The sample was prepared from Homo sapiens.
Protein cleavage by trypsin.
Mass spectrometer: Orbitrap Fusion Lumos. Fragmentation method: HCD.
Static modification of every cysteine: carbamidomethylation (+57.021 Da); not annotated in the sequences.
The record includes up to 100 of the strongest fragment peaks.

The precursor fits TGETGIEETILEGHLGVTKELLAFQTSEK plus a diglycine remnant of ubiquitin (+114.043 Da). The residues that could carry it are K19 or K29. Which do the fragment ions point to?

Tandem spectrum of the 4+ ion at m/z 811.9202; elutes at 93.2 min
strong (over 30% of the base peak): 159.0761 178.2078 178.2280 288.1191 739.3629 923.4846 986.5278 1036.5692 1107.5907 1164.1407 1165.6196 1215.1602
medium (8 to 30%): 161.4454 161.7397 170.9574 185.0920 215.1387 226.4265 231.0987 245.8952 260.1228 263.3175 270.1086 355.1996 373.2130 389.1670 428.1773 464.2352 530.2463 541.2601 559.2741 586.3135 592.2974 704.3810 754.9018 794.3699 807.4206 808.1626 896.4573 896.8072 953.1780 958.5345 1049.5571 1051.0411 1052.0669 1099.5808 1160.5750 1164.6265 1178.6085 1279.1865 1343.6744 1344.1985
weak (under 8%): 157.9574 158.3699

The site of modification is K19; the peptide is TGETGIEETILEGHLGVTK[+114.0429]ELLAFQTSEK. The modification must be on K19, not on K29, to fit y6 at 739.3629, y9 at 1036.5692 and y10 at 1165.6196.

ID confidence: 0.99
Peak labels: y8 = 923.4846 | y19 2+ = 1107.5907 | y6 = 739.3629 | y17 2+ = 986.5278 | y9 = 1036.5692 | b3 = 288.1191 | b2 = 159.0761 | y20 2+ = 1164.1407 | y10 = 1165.6196 | y22 2+ = 1279.1865 | b4 = 389.1670 | y18 2+ = 1051.0411 | b6 = 559.2741 | y12 2+ = 754.9018 | y4 = 464.2352 | b3-H2O = 270.1086 | b5-H2O = 428.1773 | int ET = 231.0987 | y5 = 592.2974 | b6-H2O = 541.2601 | a3 = 260.1228 | p-H2O 4+ = 807.4206 | int TI = 215.1387 | y11 2+ = 704.3810